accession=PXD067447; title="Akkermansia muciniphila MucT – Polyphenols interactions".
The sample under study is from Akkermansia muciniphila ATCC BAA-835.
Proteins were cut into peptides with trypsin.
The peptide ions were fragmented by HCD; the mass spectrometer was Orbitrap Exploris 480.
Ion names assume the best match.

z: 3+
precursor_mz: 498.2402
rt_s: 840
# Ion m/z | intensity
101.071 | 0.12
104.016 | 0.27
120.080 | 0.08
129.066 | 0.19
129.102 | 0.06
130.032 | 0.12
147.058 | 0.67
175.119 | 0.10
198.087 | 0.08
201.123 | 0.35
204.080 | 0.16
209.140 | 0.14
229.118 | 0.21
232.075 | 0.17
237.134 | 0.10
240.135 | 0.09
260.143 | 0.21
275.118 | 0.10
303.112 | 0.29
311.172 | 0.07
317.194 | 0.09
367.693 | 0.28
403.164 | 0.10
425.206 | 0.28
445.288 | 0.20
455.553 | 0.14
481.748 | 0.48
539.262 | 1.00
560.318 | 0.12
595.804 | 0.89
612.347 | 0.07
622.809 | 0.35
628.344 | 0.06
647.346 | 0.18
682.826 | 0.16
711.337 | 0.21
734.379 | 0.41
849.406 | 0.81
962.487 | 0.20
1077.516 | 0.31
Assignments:
| m/z | ion |
|---|---|
| 175.119 | y1 |
| 317.194 | y3 |
| 445.288 | y4 |
| 560.318 | y5 |
| 647.346 | y6 |
| 734.379 | y7 |
| 367.693 | y7²⁺ |
| 849.406 | y8 |
| 425.206 | y8²⁺ |
| 962.487 | y9 |
| 481.748 | y9²⁺ |
| 1077.516 | y10 |
| 539.262 | y10²⁺ |
| 595.804 | y11²⁺ |
| 682.826 | y12²⁺ |
| 455.553 | y12³⁺ |
| 711.337 | y13²⁺ |
| 129.066 | b2 |
| 303.112 | b3 |
| 101.071 | a2 |
| 275.118 | a3 |
| 201.123 | int(LD-CO) |
| 204.080 | int(GC(pam)-CO) |
| 229.118 | int(LD) |
| 232.075 | int(GC(pam)) |
| 403.164 | int(C(pam)LD) |
Peptide: AGC(pam)LDIDSSDKAAR [fairly high]
Formula: C59H101N19O24S; Monoisotopic mass: 1491.6988 Da; Error: +0.0 ppm; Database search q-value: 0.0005; Species: Akkermansia muciniphila; Measured neutral mass: 1491.699 Da; Residues the ladder does not order: none